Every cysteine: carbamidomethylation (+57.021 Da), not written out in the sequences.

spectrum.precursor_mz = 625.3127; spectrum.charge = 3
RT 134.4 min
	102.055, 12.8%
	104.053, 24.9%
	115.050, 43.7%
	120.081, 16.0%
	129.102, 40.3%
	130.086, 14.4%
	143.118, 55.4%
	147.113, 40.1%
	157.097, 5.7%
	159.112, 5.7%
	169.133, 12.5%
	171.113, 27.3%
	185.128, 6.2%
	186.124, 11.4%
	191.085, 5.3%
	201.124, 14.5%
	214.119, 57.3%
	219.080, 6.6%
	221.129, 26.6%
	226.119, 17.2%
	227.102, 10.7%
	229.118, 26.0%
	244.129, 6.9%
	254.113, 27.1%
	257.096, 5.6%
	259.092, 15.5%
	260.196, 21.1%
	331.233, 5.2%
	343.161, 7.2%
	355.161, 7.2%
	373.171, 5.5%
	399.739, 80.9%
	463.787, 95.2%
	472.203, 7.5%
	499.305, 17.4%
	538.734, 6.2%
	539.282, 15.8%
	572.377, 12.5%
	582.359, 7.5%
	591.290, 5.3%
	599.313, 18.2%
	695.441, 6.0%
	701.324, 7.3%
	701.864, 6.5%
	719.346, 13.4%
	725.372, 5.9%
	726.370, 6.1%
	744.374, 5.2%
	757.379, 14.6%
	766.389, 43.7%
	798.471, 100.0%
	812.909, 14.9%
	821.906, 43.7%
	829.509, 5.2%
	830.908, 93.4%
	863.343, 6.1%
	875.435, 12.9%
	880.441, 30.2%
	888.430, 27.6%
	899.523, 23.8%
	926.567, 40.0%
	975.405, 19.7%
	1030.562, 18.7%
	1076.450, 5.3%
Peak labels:
| m/z | ion |
|---|---|
| 102.055 | E immonium |
| 104.053 | M immonium |
| 115.050 | b1 |
| 129.102 | y1-H2O |
| 130.086 | y1-NH3 |
| 147.113 | y1 |
| 185.128 | LA internal |
| 186.124 | a2 |
| 201.124 | VE-CO internal |
| 214.119 | b2 |
| 227.102 | PE internal |
| 229.118 | VE internal |
| 244.129 | DK internal |
| 259.092 | EE internal |
| 260.196 | y2 |
| 331.233 | y3 |
| 343.161 | b3 |
| 355.161 | PEQ internal |
| 373.171 | EDK internal |
| 399.739 | y7++ |
| 472.203 | b4 |
| 538.734 | b9++ |
| 539.282 | PEQLA internal |
| 572.377 | y5 |
| 701.864 | y12++ |
| 757.379 | y13-H2O++ |
| 766.389 | y13++ |
| 798.471 | y7 |
| 821.906 | y14-H2O++ |
| 830.908 | y14++ |
| 880.441 | y15++ |
| 899.523 | y8 |
| 975.405 | b8 |
| 1030.562 | y9 |
| 1076.450 | b9 |
Shortlist: {"(+43.01)-AVEEEDKMTPEQLAIK": "very strong, 99%"}
Modified residues: carbamylation on the N-terminus | Formula: C79H132N20O30S | Monoisotopic mass: 1872.9139 Da | Share of listed intensity explained: 64% | Protein match: 26S proteasome non-ATPase regulatory subunit 14 (PSMD14, O00487) | Position in protein: 258-273 | Organism: Homo sapiens | Measured neutral mass: 1872.916 Da | Residues whose order the peaks leave open: E5-K7, P10-E11, Q12-L13

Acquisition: Taxonomy: Homo sapiens. Sample details: material: cells; strain: 143B.TK- and its rho0 derivative (mixed); method: SILAC labelling, Q Exactive; silac mix: rho0 cells versus parental 143B.TK- cells. Digestion enzyme: trypsin. How were the ions fragmented? By HCD.